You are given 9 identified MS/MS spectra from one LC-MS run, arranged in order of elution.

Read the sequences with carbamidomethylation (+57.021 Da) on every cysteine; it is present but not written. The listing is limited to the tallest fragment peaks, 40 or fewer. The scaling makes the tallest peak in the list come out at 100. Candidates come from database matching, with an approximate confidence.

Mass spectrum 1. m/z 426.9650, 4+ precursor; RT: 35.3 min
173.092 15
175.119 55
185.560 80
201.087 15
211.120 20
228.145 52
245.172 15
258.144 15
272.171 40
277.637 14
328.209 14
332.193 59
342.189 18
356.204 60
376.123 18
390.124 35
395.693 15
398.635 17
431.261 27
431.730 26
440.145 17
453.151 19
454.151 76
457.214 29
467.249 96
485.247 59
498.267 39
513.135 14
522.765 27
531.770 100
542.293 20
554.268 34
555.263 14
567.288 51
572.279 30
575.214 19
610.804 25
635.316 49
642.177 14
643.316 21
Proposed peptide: RAQESAEAARPYAER
Posterior probability: 0.99
PTMs: none
Share of listed intensity explained: 56%
Taxon: Ruegeria pomeroyi
Fragment assignments: 531.77 [y9++]; 467.25 [y8++]; 356.20 [b3]; 485.25 [b4]; 175.12 [y1]; 228.15 [b2]; 567.29 [y10++]; 635.32 [y5]; 554.27 [b5-H2O]; 572.28 [b5]; 522.77 [y9-H2O++]; 431.73 [y7++]; 610.80 [y11++]; 643.32 [b6]; 211.12 [b2-NH3]; 173.09 [internal AE-CO]; 201.09 [internal AE]; 328.21 [a3]; 277.64 [b5-H2O++]

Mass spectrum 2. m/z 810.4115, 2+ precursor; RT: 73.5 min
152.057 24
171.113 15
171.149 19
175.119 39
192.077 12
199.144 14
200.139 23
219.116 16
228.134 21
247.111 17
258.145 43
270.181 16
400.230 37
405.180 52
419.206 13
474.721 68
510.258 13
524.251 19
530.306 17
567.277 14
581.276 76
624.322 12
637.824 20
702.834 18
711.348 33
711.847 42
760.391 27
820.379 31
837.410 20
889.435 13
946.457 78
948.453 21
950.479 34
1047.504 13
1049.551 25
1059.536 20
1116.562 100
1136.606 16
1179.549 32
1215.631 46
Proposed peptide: SGIM[+15.9949]VGLGETEQQVR
Posterior probability: 0.90
PTMs: oxidation on M4
Share of listed intensity explained: 40%
Taxon: Ruegeria pomeroyi
Fragment assignments: 1116.56 [y10]; 946.46 [y8]; 405.18 [b4]; 1215.63 [y11]; 258.15 [b3]; 175.12 [y1]; 760.39 [y6]; 228.13 [internal GLG]; 1059.54 [y9]; 530.31 [y4]; 270.18 [internal VGL]; 889.44 [y7]

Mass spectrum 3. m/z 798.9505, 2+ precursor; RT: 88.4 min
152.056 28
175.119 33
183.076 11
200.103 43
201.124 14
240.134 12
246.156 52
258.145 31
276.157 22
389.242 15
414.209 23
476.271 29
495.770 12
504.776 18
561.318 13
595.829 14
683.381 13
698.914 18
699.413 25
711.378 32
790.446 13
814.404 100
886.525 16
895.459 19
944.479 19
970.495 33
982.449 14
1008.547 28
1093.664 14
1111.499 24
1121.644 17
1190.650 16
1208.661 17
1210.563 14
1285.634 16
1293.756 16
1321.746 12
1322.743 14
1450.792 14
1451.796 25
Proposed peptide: AEGRPTVPSLLSLEK
Posterior probability: 0.99
PTMs: none
Share of listed intensity explained: 49%
Taxon: Ruegeria pomeroyi
Fragment assignments: 711.38 [b7]; 258.15 [y2-H2O]; 476.27 [y4]; 1008.55 [b10]; 699.41 [y13++ isotope]; 414.21 [b4]; 276.16 [y2]; 895.46 [b9]; 698.91 [y13++]; 504.78 [b10++]; 1208.66 [b12]; 1190.65 [b12-H2O]; 886.53 [y8]; 1293.76 [a13]; 389.24 [y3]; 201.12 [internal TV]; 1322.74 [b13 isotope]; 1450.79 [b14]; 595.83 [b12-H2O++]; 683.38 [a7]; 561.32 [b11++]; 495.77 [b10-H2O++]; 1321.75 [b13]; 183.08 [b2-H2O]

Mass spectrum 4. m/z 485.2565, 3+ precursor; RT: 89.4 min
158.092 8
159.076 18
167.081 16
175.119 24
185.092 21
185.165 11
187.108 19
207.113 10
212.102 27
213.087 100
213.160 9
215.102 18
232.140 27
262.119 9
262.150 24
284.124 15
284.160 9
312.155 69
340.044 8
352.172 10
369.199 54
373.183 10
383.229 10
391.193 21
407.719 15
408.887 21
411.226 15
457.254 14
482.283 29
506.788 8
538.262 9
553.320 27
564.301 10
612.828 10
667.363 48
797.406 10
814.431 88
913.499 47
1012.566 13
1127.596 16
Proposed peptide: ASAPDVVFNALHGR
Posterior probability: 0.99
PTMs: none
Share of listed intensity explained: 85%
Taxon: Ruegeria pomeroyi
Fragment assignments: 213.09 [internal PD]; 814.43 [y7]; 312.16 [internal PDV]; 369.20 [y3]; 667.36 [y6]; 913.50 [y8]; 482.28 [y4]; 232.14 [y2]; 212.10 [b3-H2O]; 553.32 [y5]; 175.12 [y1]; 185.09 [internal PD-CO]; 408.89 [y11+++]; 187.11 [internal DV-CO]; 159.08 [b2]; 215.10 [internal DV]; 1127.60 [y10]; 407.72 [y7++]; 411.23 [internal PDVV]; 284.12 [internal APD]; 457.25 [y8++]; 1012.57 [y9]; 612.83 [y11++]; 797.41 [y7-NH3]; 564.30 [y10++]; 352.17 [y3-NH3]; 262.12 [internal FN]; 506.79 [y9++]; 158.09 [y1-NH3]

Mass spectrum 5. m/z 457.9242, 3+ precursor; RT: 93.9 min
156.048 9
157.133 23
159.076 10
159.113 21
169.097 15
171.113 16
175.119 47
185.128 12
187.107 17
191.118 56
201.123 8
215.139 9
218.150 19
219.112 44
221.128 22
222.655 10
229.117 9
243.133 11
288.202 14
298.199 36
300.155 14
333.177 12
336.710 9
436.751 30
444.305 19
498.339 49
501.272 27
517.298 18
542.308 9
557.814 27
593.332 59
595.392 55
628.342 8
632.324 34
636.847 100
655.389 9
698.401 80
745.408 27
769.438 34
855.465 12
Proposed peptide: VSALEAELDRIR
Posterior probability: 0.99
PTMs: none
Share of listed intensity explained: 49%
Taxon: Ruegeria pomeroyi
Fragment assignments: 636.85 [y11++]; 593.33 [y10++]; 175.12 [y1]; 436.75 [y7++]; 501.27 [y8++]; 557.81 [y9++]; 157.13 [internal AL-CO]; 159.11 [a2]; 444.31 [y3]; 187.11 [b2]; 169.10 [b2-H2O]; 288.20 [y2]; 855.47 [y7-NH3]; 185.13 [internal AL]; 243.13 [internal LE]; 222.66 [y3++]; 159.08 [internal SA]; 229.12 [internal LD]; 215.14 [internal LE-CO]; 336.71 [y5++]; 655.39 [y5-NH3]; 542.31 [y4-NH3]; 201.12 [internal LD-CO]
Probably co-isolated: GLLDALDAK (2+), giving 171.11 [b2]; 218.15 [y2]; 333.18 [y3]; 517.30 [y5]; 632.32 [y6]; 745.41 [y7]

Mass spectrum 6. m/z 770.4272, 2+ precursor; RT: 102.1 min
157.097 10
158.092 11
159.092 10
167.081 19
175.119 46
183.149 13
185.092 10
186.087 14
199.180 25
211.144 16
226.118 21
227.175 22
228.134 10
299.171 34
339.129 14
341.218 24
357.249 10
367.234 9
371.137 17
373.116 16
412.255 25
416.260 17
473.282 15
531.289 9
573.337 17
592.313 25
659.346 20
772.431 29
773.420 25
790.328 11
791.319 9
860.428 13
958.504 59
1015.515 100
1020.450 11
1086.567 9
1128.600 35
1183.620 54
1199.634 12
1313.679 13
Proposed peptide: LLNALGGQAEGLLDR
Posterior probability: 0.99
PTMs: none
Share of listed intensity explained: 48%
Taxon: Ruegeria pomeroyi
Fragment assignments: 1015.52 [y10]; 175.12 [y1]; 1128.60 [y11]; 299.17 [internal LNA]; 199.18 [a2]; 773.42 [y7]; 412.26 [b4]; 341.22 [b3]; 227.18 [b2]; 573.34 [y5]; 186.09 [internal NA]; 1313.68 [y13]; 1199.63 [y12]; 158.09 [y1-NH3]; 228.13 [internal LN]

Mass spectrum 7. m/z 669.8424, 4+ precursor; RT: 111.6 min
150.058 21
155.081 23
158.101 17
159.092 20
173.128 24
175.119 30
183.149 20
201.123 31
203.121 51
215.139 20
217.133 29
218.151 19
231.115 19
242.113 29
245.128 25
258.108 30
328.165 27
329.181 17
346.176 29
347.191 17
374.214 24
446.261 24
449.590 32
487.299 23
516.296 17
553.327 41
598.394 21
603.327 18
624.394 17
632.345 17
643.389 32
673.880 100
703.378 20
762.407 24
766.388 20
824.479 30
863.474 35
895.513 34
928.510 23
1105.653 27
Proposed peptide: AADLFTQFDASYPGSPLAAEAHLKR
Posterior probability: 0.90
PTMs: none
Share of listed intensity explained: 34%
Taxon: Ruegeria pomeroyi
Fragment assignments: 673.88 [y13++]; 553.33 [y10++]; 895.51 [y8]; 449.59 [y13+++]; 175.12 [y1]; 824.48 [y7]; 258.11 [b3]; 242.11 [internal PGS]; 1105.65 [y10]; 624.39 [y5]
Probably co-isolated: MVPFTIVNGGNGDAWVEAK (3+), giving 218.15 [y2]; 231.12 [b2]; 347.19 [y3]; 446.26 [y4]; 632.35 [y5]; 703.38 [y6]

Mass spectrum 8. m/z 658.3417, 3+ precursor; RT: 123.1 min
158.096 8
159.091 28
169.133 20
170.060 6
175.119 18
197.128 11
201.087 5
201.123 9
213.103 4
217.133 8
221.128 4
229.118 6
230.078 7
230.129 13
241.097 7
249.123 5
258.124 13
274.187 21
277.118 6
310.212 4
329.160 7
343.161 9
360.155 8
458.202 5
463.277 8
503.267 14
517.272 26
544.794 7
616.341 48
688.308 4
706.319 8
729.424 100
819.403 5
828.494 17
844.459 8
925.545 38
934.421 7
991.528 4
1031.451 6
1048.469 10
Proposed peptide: WAAETFLDNPVLVNEVR
Posterior probability: 0.99
PTMs: none
Share of listed intensity explained: 85%
Taxon: Ruegeria pomeroyi
Fragment assignments: 729.42 [y6]; 616.34 [y5]; 925.55 [y8]; 159.09 [imm(W)]; 517.27 [y4]; 274.19 [y2]; 169.13 [internal PV-CO]; 175.12 [y1]; 828.49 [y7]; 230.13 [a2]; 258.12 [b2]; 197.13 [internal PV]; 1048.47 [b9]; 201.12 [internal LD-CO]; 343.16 [internal LDN]; 463.28 [y8++]; 706.32 [b6]; 934.42 [b8]; 329.16 [b3]; 230.08 [internal DN]; 1031.45 [b9-NH3]; 229.12 [internal LD]; 458.20 [b4]; 201.09 [internal AE]; 819.40 [b7]; 249.12 [internal TF]; 221.13 [internal TF-CO]; 310.21 [internal PVL]; 688.31 [b6-H2O]

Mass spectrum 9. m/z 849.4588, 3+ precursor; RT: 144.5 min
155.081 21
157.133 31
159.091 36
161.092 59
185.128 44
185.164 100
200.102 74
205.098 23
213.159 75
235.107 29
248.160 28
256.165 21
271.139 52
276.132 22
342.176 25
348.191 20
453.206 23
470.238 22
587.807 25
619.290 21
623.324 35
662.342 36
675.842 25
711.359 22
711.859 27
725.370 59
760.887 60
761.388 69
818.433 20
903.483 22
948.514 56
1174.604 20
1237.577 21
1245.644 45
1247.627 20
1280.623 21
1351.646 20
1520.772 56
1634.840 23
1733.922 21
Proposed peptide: VLADLAVHEPEAFGAIVAQAQAALAA
Posterior probability: 0.90
PTMs: none
Share of listed intensity explained: 67%
Taxon: Ruegeria pomeroyi
Fragment assignments: 185.16 [a2]; 213.16 [b2]; 200.10 [internal AQ]; 761.39 [b15++ isotope]; 760.89 [b15++]; 725.37 [b14++]; 161.09 [y2]; 948.51 [b9]; 1520.77 [b15]; 271.14 [internal AQA]; 1245.64 [b12]; 185.13 [internal LA]; 623.32 [b12++]; 157.13 [internal LA-CO]; 342.18 [internal AQAA]; 587.81 [b11++]; 205.10 [internal FG]; 276.13 [internal AFG]; 256.17 [y3-H2O]; 1174.60 [b11]

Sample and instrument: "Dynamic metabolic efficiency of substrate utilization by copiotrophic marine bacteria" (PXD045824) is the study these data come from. Species in the dataset: Alteromonas macleodii and Ruegeria pomeroyi DSS-3. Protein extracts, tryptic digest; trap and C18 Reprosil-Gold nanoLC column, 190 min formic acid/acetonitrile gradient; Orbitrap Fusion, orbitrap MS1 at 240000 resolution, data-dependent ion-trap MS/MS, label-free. Sample details: strain: DSS-3; material: cells; medium: glucose + acetate. The enzyme used for digestion was trypsin. The mass spectrometer was Orbitrap Fusion.